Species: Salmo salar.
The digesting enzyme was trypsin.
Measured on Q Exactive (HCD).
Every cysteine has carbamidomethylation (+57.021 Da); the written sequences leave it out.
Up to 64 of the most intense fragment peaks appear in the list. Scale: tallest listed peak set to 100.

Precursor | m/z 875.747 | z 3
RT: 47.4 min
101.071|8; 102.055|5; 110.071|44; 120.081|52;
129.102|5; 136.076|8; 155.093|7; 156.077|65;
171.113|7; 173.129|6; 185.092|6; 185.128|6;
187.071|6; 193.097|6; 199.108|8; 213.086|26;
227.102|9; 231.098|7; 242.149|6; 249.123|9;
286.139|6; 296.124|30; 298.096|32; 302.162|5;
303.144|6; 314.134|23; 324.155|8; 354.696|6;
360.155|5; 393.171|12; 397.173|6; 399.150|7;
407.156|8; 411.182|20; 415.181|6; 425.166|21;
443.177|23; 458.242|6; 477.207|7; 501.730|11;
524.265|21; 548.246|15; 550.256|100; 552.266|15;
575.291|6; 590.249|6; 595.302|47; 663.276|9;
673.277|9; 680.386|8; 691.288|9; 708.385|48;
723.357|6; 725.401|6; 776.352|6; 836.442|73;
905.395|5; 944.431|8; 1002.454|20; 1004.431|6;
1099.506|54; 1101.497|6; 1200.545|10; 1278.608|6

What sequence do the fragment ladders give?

The neutral mass is 2624.219 Da for the 3+ precursor at m/z 875.747.

Series: y; read from: C-terminus; start: water plus a proton (19.018):
y1 156.077: +137.059 = H
y2 303.144: +147.067 = F
y4 477.207: +174.063 = tentatively S + S
y5 548.246: +71.039 = A
y6 663.276: +115.030 = D
y7 776.352: +113.076 = L/I
y8 905.395: +129.043 = E
y9 1002.454: +97.059 = P
y10 1099.506: +97.052 = P
y11 1200.545: +101.039 = T
Intact peptide (MH+) less the final y ion: 1424.68 = residues not identified by this step

b ladder (N-terminus first), start = proton (1.007):
b2 298.096: +297.089 = a gap that may be C(+57.02) + H (this step gives no order)
b3 411.182: +113.086 = L/I
b4 524.265: +113.083 = L/I
b5 595.302: +71.037 = A
b6 708.385: +113.083 = L/I
b7 836.442: +128.057 = Q
b? 1278.608: +442.166 = residues not identified by this step

The complement of y 1200.545 lies 147.08 from b 1278.608: F

Combined: <297.089>LLALQ<442.166>FTPPELDA<174.063>FH. These steps give only the mass of each gap. Read L as L or I.

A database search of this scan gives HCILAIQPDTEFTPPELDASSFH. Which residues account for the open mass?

297.089 = HC[Carbamidomethyl] (calculated 297.090)
442.166 = PDTE (calculated 442.170)
174.063 = SS (calculated 174.064)
Calculated mass 2624.222 Da; observed 2624.219 Da.

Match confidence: 0.99
Assignments: 101.071 -> imm. Q, 102.055 -> imm. E, 110.071 -> imm. H, 120.081 -> imm. F, 156.077 -> y(1), 171.113 -> int TP-CO, 185.092 -> int PD-CO, 185.128 -> int LA, 187.071 -> int DA, 199.108 -> int TP, 213.086 -> int PD, 227.102 -> int PE, 231.098 -> int TE, 242.149 -> int IQ, 249.123 -> int FT, 296.124 -> int PDT-H2O, 298.096 -> b(2), 303.144 -> y(2), 314.134 -> int PDT, 324.155 -> int PPE, 354.696 -> b(6)^2+, 393.171 -> b(3)-H2O, 411.182 -> b(3), 443.177 -> int PDTE, 458.242 -> b(8)-H2O^2+, 477.207 -> y(4), 501.730 -> y(9)^2+, 524.265 -> b(4), 548.246 -> y(5), 550.256 -> y(10)^2+, 552.266 -> int PPELD, 575.291 -> b(10)^2+, 590.249 -> int PDTEF, 595.302 -> b(5), 663.276 -> y(6), 680.386 -> a(6), 691.288 -> int PDTEFT, 708.385 -> b(6), 776.352 -> y(7), 836.442 -> b(7), 905.395 -> y(8), 1002.454 -> y(9), 1099.506 -> y(10), 1200.545 -> y(11), 1278.608 -> b(11)